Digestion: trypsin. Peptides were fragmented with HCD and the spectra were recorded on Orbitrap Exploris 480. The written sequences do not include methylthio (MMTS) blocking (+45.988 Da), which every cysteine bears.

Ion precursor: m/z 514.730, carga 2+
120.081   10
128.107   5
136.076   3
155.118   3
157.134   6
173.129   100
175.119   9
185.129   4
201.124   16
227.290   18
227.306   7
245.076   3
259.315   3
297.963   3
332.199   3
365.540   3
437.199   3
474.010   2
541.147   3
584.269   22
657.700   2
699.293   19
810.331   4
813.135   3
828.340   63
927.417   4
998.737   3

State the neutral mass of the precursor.
1027.445 Da = 2 × (m/z − 1.00728).

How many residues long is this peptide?
8 residues.

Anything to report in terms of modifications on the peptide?
No, none.

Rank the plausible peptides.
TVEDFCIR (confident)

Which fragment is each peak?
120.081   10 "Imm-F"
128.107   5 "unassigned"
136.076   3 "unassigned"
155.118   3 "unassigned"
157.134   6 "unassigned"
173.129   100 "a2"
175.119   9 "y1"
185.129   4 "unassigned"
201.124   16 "b2"
227.290   18 "unassigned"
227.306   7 "unassigned"
245.076   3 "int ED"
259.315   3 "unassigned"
297.963   3 "unassigned"
332.199   3 "unassigned"
365.540   3 "unassigned"
437.199   3 "y3"
474.010   2 "unassigned"
541.147   3 "int EDFC"
584.269   22 "y4"
657.700   2 "unassigned"
699.293   19 "y5"
810.331   4 "y6-18"
813.135   3 "unassigned"
828.340   63 "y6"
927.417   4 "y7"
998.737   3 "unassigned"

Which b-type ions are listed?
b2.

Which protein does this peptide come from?
Developmentally-regulated G-protein 3 (DRG3, Q9SVA6), residues 318 to 325.

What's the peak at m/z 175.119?
m/z 175.119 represents y1, namely the last residue (R), charge 1+.